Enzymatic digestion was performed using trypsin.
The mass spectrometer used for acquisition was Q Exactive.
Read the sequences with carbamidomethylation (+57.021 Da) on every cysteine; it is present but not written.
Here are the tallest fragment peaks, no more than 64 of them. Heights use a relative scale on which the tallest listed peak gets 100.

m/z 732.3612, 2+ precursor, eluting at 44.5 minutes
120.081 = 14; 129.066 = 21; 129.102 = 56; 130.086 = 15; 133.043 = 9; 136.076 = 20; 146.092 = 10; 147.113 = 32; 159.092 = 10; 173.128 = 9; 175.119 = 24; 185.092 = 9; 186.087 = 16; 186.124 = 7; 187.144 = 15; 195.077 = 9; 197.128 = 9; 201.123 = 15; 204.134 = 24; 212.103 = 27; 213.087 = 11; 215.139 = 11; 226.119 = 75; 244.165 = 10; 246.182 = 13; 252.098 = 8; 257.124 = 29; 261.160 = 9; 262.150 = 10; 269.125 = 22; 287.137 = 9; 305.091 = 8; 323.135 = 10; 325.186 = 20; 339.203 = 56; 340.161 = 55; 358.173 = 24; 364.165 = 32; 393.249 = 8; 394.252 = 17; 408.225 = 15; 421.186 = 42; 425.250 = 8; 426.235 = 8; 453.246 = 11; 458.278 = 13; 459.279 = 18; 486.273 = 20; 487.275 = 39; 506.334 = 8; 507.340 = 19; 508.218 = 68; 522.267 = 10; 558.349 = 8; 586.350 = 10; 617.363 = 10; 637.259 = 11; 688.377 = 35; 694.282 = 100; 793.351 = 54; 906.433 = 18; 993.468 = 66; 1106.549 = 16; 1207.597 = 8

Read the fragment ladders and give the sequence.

The precursor sits at m/z 732.3612 with charge 2+, so the neutral mass is 1462.708 Da.

y series, C-terminal end first, starting from the mass of water plus a proton (19.018):
y1 147.113: +128.095 = K
y2 204.134: +57.021 = G
y3 364.165: +160.031 = C(+57.02)
y4 421.186: +57.021 = G
y5 508.218: +87.032 = S
y6 637.259: +129.041 = E
y7 694.282: +57.023 = G
y8 793.351: +99.069 = V
y9 906.433: +113.082 = L/I
y10 993.468: +87.035 = S
y11 1106.549: +113.081 = L/I
y12 1207.597: +101.048 = T
What is left from the last y ion to MH+: 256.12 = tentatively Q + Q

The b series goes from the N-terminus, and its starting value is a proton (1.007):
b ion 129.066: +128.059 = a mass that would fit Q, or A + G
b ion 257.124: +128.058 = Q
b ion 358.173: +101.049 = T

Putting the steps together: [gap 128.059]QTLSLVGESGCGK. This is not a full sequence. L stands for leucine or isoleucine, which have the same mass.

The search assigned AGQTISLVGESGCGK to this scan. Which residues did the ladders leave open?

128.059: AG, 128.059 by calculation
The whole peptide comes to 1462.709 Da, against 1462.708 measured.

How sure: 0.99
Ion assignments:
694.282 y7
508.218 y5
993.468 y10
129.102 y1-H2O
340.161 b4-H2O
793.351 y8
421.186 y4
147.113 y1
364.165 y3
257.124 b3
204.134 y2
358.173 b4
269.125 GQT-H2O internal
129.066 b2
906.433 y9
186.087 GQ internal
1106.549 y11
187.144 TI-CO internal
201.123 IS internal
130.086 y1-NH3
637.259 y6
453.246 b5-H2O
215.139 TI internal
197.128 TI-H2O internal
133.043 imm. C(cam)
173.128 IS-CO internal
287.137 GQT internal
1207.597 y12
305.091 SGC internal
186.124 y2-H2O